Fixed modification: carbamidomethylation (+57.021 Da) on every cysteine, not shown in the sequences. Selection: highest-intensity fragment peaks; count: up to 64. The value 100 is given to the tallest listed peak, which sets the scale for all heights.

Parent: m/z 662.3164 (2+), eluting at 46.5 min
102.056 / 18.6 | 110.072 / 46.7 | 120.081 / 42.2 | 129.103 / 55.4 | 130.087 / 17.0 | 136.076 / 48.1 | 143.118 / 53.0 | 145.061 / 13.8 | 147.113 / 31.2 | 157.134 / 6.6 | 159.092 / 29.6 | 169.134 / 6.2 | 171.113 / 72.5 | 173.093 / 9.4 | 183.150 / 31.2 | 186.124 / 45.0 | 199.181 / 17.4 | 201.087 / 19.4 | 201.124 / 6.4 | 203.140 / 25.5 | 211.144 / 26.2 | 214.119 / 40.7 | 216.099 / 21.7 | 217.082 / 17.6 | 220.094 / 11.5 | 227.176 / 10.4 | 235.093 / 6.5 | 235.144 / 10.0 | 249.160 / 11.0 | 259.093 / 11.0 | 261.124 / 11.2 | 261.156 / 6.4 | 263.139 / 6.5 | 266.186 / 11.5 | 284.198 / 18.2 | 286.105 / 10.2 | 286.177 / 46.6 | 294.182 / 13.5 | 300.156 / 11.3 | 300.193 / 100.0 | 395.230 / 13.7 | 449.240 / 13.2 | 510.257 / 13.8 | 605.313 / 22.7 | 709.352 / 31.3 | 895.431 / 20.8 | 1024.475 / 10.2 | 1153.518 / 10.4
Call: VAEEWAQDTFK
How sure: 99%
Next best: -
Modified residues: none
Molecular formula: C60H86N14O20
Theoretical neutral mass: 1322.6143 Da
Source protein: Argininosuccinate lyase (ASL, A0A9L0RJP7)
Protein's organism: Equus caballus
Measured neutral mass: 1322.618 Da
Order not shown by the fragments: V1-A2, A6-Q7
Interpreted peaks:
147.113: y1
294.182: y2
395.230: y3
510.257: y4
709.352: y6
895.431: y7
1024.475: y8
1153.518: y9
171.113: b2
300.156: b3
129.103: y1-H2O
130.087: y1-NH3
143.118: a2
102.056: imm(E)
120.081: imm(F)
159.092: imm(W)

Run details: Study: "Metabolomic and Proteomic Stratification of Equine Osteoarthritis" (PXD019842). In terms of species, the sample is from Equus caballus. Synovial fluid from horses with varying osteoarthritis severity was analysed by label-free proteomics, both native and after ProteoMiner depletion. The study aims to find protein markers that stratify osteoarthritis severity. Conditions of this sample: material: synovial fluid; extract: ProteoMiner depleted. Proteins were digested with trypsin. Data acquired on Q Exactive.